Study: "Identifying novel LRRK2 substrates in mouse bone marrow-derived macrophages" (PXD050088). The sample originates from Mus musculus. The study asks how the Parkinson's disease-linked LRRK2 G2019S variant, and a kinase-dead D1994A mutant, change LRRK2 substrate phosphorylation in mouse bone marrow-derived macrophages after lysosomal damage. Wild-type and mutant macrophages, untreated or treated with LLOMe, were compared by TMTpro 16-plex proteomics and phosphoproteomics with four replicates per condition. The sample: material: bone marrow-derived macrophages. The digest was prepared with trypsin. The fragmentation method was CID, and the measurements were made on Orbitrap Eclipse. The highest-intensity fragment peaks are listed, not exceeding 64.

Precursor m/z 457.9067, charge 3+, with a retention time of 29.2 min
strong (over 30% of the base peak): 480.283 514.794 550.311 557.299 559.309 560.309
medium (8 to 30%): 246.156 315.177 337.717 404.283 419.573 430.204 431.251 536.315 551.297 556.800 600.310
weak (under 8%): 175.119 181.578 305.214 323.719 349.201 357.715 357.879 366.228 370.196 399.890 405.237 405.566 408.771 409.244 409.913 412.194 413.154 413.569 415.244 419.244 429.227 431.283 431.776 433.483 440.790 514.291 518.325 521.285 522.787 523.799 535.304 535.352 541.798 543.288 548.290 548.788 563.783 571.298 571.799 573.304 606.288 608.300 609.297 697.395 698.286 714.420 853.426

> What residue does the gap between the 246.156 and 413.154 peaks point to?
Subtraction gives 166.998, which matches the residue mass of serine (S) with phosphorylation (166.998).

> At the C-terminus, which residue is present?
It is arginine (R).

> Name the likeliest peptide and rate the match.
[+304.2071]-VNRGLDS[+79.9663]AR, probability 0.99

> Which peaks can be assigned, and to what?
175.12 is y1; 246.16 is y2; 305.21 is whole tag; 315.18 is y3-H3PO4; 337.72 is b3(2+); 357.72 is b4-NH3(2+); 366.23 is b4(2+); 404.28 is b1; 413.15 is y3; 430.20 is y4-H3PO4; 480.28 is b6(2+); 514.79 is b7-H3PO4(2+); 518.33 is b2; 543.29 is y5-H3PO4; 550.31 is b8-H3PO4(2+); 563.78 is b7(2+); 600.31 is y6-H3PO4; 698.29 is y6; 714.42 is b4-NH3